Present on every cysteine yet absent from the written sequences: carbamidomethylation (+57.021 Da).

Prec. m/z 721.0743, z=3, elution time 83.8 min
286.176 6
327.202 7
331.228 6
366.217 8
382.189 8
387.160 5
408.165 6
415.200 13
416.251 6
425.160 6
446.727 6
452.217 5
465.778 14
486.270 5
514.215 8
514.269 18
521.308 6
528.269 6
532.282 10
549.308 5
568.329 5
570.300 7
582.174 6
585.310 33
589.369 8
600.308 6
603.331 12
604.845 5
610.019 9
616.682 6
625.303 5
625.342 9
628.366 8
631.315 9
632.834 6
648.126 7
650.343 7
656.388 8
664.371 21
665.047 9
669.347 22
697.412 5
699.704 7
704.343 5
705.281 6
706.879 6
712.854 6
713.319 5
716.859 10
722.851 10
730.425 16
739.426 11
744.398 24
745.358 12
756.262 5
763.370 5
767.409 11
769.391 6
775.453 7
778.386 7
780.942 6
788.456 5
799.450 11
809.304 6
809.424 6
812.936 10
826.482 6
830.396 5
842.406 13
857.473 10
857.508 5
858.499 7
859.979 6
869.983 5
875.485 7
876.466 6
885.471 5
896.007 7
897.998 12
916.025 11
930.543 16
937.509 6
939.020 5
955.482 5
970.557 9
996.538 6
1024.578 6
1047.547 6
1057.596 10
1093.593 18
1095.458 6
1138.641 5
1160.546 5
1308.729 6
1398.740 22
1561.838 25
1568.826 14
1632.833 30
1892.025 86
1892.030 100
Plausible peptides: {"AVVPGLM(ox)VATLYTVHVYALK": "high, 90%"}
Mods: oxidation on M7; Calculated mass: 2160.2017 Da; Explained intensity: 30%; Bonds covered: 10 of 19; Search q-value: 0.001; Neutral mass: 2160.201 Da; Stretches of unproven order: A1-V2, G5-L6, V8-L11, T13-V14, V16-Y17, A18-K20
Interpreted peaks:
1892.030	y17
585.310	int. PGLM(ox)VA
664.371	y18^3
1093.593	y9
514.269	int. PGLM(ox)V
930.543	y8
730.425	y6
465.778	y8^2
1568.826	b15
415.200	int. PGLM(ox)
897.998	y16^2
739.426	y13^2
812.936	y14^2
286.176	int. ATL
331.228	y3
780.942	y14-CH4SO^2
937.509	b10-H2O

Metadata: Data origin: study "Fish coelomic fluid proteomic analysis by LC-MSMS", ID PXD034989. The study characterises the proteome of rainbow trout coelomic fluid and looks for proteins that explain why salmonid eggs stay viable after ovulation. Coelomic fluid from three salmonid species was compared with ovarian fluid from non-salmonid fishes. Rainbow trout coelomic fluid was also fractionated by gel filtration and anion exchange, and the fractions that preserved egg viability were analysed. Proteins were subjected to digestion with trypsin. These spectra were measured on timsTOF Pro.